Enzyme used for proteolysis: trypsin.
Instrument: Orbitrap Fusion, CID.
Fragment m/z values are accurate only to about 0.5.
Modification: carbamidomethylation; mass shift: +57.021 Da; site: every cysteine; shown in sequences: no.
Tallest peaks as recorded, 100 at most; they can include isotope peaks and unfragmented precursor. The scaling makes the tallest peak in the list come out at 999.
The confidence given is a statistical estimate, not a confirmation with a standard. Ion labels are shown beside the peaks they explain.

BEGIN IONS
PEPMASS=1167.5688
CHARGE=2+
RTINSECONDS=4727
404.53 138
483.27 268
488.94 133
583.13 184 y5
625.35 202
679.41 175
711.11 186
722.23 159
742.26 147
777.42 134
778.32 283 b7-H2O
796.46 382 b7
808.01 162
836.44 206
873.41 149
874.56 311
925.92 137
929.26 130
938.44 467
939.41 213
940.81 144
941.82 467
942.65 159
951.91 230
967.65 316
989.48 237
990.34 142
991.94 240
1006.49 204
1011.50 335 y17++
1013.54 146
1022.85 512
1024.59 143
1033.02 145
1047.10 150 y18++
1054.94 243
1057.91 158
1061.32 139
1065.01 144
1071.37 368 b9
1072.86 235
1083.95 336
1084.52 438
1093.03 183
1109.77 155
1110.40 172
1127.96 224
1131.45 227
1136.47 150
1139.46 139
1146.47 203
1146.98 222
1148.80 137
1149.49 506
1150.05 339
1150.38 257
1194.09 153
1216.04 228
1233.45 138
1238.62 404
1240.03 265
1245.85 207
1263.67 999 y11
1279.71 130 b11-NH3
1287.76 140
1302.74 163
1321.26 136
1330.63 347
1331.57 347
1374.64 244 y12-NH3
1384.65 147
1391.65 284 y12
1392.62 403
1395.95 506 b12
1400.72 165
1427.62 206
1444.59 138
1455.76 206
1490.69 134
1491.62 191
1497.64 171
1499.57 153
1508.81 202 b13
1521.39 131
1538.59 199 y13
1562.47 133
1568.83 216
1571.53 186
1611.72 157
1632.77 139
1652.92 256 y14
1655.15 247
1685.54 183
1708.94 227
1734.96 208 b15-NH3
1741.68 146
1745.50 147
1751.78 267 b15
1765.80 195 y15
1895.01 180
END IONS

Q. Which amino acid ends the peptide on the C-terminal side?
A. The residue is lysine (K).

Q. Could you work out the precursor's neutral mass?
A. Neutral mass: 2333.123 Da; formula: (m/z − 1.00728) × 2.

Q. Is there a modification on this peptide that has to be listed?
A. Yes (oxidation on M8).

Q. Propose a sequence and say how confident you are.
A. QLAQQLNM[+15.9949]QPQVINEYESGK
Conf.: 99%

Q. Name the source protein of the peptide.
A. HTH cro/C1-type domain-containing protein (AB1Y20_005775, A0AB34J0D0), residues 93 to 112.

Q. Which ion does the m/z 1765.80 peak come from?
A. The m/z 1765.80 peak is y15, meaning the last 15 residues (LNMQPQVINEYESGK), charge 1+.

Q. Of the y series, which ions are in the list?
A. y5, y11, y12, y13, y14, y15, y17 and y18.